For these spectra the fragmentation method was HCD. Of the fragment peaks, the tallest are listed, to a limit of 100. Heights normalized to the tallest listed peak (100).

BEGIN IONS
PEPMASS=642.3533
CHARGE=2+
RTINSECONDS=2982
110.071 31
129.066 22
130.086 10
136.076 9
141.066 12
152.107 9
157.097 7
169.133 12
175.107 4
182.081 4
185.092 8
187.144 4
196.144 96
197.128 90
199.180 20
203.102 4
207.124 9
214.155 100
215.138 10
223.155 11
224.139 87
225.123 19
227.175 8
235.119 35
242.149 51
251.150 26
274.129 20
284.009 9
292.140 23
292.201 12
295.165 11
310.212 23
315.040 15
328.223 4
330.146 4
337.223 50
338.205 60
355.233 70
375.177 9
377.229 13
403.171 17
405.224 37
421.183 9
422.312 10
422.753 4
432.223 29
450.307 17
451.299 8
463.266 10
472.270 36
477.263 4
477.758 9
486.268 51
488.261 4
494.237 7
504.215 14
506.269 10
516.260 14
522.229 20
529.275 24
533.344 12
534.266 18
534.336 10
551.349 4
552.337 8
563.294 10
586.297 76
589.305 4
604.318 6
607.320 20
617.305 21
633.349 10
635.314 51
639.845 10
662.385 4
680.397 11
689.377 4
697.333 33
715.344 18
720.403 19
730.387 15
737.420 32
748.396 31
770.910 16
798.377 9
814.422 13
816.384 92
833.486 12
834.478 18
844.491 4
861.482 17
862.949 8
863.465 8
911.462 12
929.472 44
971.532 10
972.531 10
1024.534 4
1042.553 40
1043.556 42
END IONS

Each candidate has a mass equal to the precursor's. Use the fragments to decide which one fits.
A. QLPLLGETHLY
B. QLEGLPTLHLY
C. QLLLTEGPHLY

Selected: C, QLLLTEGPHLY. In terms of matched b and y ions, the counts are 5 for A, 5 for B and 11 for C.

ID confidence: 99%
Assigned peaks: a2 214.155; y7 816.384; internal LT-H2O 197.128; b2-H2O 224.139; y5 586.297; b3 355.233; b3-NH3 338.205; b9-H2O^2 486.268; b2 242.149; b3-H2O 337.223; y8 929.472; y9 M+1 1043.556; y9 1042.553; internal GPHL 405.224; internal PH 235.119; y6-H2O 697.333; b7-H2O 737.420; imm H 110.071; y3 432.223; internal HL 251.150; y4 529.275; internal GPH 292.140; internal LLT-H2O 310.212; internal LL-CO 199.180; b2-NH3 225.123; b8-H2O 834.478; y6 715.344; b4-H2O 450.307; y8-H2O 911.462; b6-H2O 680.397; internal HL-CO 223.155; y2 295.165; b9-H2O M+1 972.531; b9-H2O 971.532; p-H2O^2 633.349; internal LT 215.138; imm Y 136.076; internal PH-CO 207.124; y7-H2O 798.377; internal EGPH 421.183; internal LL 227.175; b5-NH3 552.337; y9-H2O 1024.534; b5-H2O 551.349; internal LT-CO 187.144; internal LLT 328.223; y1 182.081